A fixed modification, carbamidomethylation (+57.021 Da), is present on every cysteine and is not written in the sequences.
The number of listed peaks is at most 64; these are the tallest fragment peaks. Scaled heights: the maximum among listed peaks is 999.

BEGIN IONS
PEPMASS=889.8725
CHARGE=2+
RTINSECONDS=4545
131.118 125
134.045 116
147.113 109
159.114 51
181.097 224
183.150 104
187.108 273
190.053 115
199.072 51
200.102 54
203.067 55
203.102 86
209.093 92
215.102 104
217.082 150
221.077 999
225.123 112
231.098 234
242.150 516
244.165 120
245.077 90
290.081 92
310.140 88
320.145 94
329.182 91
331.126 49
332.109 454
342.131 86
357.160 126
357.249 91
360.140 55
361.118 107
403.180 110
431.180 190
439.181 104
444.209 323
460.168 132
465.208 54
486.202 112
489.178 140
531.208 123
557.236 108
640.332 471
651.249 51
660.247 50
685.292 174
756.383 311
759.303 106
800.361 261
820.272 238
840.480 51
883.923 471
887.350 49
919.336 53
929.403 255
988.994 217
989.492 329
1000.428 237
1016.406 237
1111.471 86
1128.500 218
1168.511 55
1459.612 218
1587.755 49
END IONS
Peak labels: 134.05 y1 +D, 221.08 y2 +S, 320.15 y3 +V, 651.25 y6 +SED, 242.15 b2 +LQ, 329.18 b3 +S, 444.21 b4 +D, 640.33 b6 +PV, 800.36 b7 +C, 929.40 b8 +E, 1128.50 b10 +AQ, 1459.61 b13 +SED, 203.07 y2-H2O, 225.12 b2-NH3, 1111.47 b10-NH3, 331.13 internal QSD, 332.11 internal SED, 357.16 internal PVC, 361.12 internal CEA, 431.18 internal SEDV, 460.17 internal QSED, 486.20 internal PVCE, 489.18 internal CEAQ, 557.24 internal PVCEA
Ranked matches:
- LQSDPVCEAQSEDVSD (99%)
Mods: only the fixed ones | Molecular formula: C70H111N19O33S | Monoisotopic mass: 1777.7312 Da | Intensity explained: 49% | Bond coverage: 10 of 15 | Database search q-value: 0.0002 | Protein match: Deoxynucleotidyltransferase terminal interacting protein 2 (DNTTIP2, A0A8V0ZY18) | Protein positions: 196-211 | Observed mass: 1777.730 Da | Specificity: one end was not made by the enzyme

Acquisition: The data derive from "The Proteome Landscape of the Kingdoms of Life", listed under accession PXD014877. The sample: organism: Gallus gallus; fraction: high-pH fraction 7. Digestion was done with trypsin. Measured on Q Exactive (HCD).